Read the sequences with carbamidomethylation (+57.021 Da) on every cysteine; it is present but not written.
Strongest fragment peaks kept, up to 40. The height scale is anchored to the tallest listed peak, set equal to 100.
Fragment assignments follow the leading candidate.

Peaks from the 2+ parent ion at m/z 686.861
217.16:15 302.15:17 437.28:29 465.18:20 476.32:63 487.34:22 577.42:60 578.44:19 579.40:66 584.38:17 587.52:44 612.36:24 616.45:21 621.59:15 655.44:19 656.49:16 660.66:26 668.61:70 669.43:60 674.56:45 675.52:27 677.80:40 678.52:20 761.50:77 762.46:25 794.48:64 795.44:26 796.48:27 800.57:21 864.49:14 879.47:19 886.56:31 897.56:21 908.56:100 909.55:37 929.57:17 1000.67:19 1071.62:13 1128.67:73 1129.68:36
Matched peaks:
m/z 476.32: y4
m/z 577.42: y5
m/z 761.50: y7
m/z 908.56: y8
m/z 1071.62: y9
m/z 1128.67: y10
m/z 621.59: y11^2
m/z 302.15: b3
m/z 465.18: b4
m/z 612.36: b5
m/z 796.48: b7
m/z 897.56: b8
m/z 879.47: b8-H2O
m/z 217.16: a2
m/z 437.28: a4
m/z 584.38: a5
m/z 655.44: a6
m/z 677.80: precursor-H2O^2
m/z 578.44: y5 13C
m/z 762.46: y7 13C
m/z 909.55: y8 13C
m/z 1129.68: y10 13C
Best candidate: MLGYFALTGLMR, 0.99
Modifications: none
Calculated monoisotopic mass: 1371.7043 Da
Share of listed intensity explained: 56%
Protein: Eukaryotic translation initiation factor 3 subunit L (CHLRE_17g697450v5, A0A2K3CNQ0)
Protein's organism: Chlamydomonas reinhardtii
Observed mass: 1371.707 Da

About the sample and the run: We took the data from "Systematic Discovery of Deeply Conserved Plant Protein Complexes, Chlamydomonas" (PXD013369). The sample derives from Chlamydomonas reinhardtii. Sample details: run type: fraction series; strain: UTEX 2337 (cell wall-less); material: whole cells; extract: nuclear extract (CelLytic PN kit); method: size exclusion fractionation (BioSep-SEC-s4000), Orbitrap Fusion; fraction: 27. Digested with trypsin. Fragments were measured at unit resolution, so match them within 0.5 m/z.